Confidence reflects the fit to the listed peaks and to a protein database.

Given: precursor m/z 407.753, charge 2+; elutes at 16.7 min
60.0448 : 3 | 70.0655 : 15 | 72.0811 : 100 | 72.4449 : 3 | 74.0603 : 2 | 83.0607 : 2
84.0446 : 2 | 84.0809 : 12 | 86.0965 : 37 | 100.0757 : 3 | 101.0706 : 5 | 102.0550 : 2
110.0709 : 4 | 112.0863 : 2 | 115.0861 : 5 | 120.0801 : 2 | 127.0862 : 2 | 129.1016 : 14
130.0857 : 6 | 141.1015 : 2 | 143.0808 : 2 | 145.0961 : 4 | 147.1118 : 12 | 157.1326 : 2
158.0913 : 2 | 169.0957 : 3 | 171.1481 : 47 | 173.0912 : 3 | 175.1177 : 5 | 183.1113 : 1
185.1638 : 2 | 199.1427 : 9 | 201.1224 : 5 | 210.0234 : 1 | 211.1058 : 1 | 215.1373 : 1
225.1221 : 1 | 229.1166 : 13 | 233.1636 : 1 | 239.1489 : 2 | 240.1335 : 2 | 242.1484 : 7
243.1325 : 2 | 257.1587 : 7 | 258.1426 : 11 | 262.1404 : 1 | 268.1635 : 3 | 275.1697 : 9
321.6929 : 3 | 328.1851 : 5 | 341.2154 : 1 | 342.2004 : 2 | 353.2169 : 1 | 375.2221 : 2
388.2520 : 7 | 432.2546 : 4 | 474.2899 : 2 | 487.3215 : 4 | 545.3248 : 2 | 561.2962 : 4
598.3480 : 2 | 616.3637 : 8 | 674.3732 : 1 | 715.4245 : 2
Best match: VVEVIQK [0.99]
Modifications: none | Chemical formula: C37H67N9O11 | Theoretical neutral mass: 813.4960 Da | Bonds covered: 6 of 6 | Source protein: Small ribosomal subunit protein uS17 (rpsQ, A0A0K2G9L5) | Residues: 77-83 | Protein's organism: Nitrospira moscoviensis | Neutral mass: 813.491 Da | Order taken from the database: none
Fragment matches:
60.0448 : 3 [unassigned] | 70.0655 : 15 [unassigned] | 72.0811 : 100 [V immonium] | 72.4449 : 3 [unassigned] | 74.0603 : 2 [unassigned] | 83.0607 : 2 [unassigned]
84.0446 : 2 [E-H2O immonium] | 84.0809 : 12 [K-NH3 immonium] | 86.0965 : 37 [L/I immonium] | 100.0757 : 3 [unassigned] | 101.0706 : 5 [Q immonium] | 102.0550 : 2 [E immonium]
110.0709 : 4 [unassigned] | 112.0863 : 2 [unassigned] | 115.0861 : 5 [unassigned] | 120.0801 : 2 [unassigned] | 127.0862 : 2 [unassigned] | 129.1016 : 14 [y1-H2O]
130.0857 : 6 [y1-NH3] | 141.1015 : 2 [unassigned] | 143.0808 : 2 [unassigned] | 145.0961 : 4 [unassigned] | 147.1118 : 12 [y1] | 157.1326 : 2 [unassigned]
158.0913 : 2 [unassigned] | 169.0957 : 3 [unassigned] | 171.1481 : 47 [a2] | 173.0912 : 3 [unassigned] | 175.1177 : 5 [unassigned] | 183.1113 : 1 [unassigned]
185.1638 : 2 [unassigned] | 199.1427 : 9 [b2] | 201.1224 : 5 [int VE-CO] | 210.0234 : 1 [unassigned] | 211.1058 : 1 [int VE-H2O] | 215.1373 : 1 [unassigned]
225.1221 : 1 [unassigned] | 229.1166 : 13 [int VE] | 233.1636 : 1 [unassigned] | 239.1489 : 2 [unassigned] | 240.1335 : 2 [unassigned] | 242.1484 : 7 [int IQ]
243.1325 : 2 [unassigned] | 257.1587 : 7 [y2-H2O] | 258.1426 : 11 [y2-NH3] | 262.1404 : 1 [unassigned] | 268.1635 : 3 [unassigned] | 275.1697 : 9 [y2]
321.6929 : 3 [unassigned] | 328.1851 : 5 [b3] | 341.2154 : 1 [int VIQ] | 342.2004 : 2 [int EVI] | 353.2169 : 1 [unassigned] | 375.2221 : 2 [unassigned]
388.2520 : 7 [y3] | 432.2546 : 4 [unassigned] | 474.2899 : 2 [unassigned] | 487.3215 : 4 [y4] | 545.3248 : 2 [unassigned] | 561.2962 : 4 [unassigned]
598.3480 : 2 [y5-H2O] | 616.3637 : 8 [y5] | 674.3732 : 1 [unassigned] | 715.4245 : 2 [y6]

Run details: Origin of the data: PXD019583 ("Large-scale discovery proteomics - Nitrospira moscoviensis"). Biological source: Nitrospira moscoviensis. Digest: trypsin. The instrument was Q Exactive.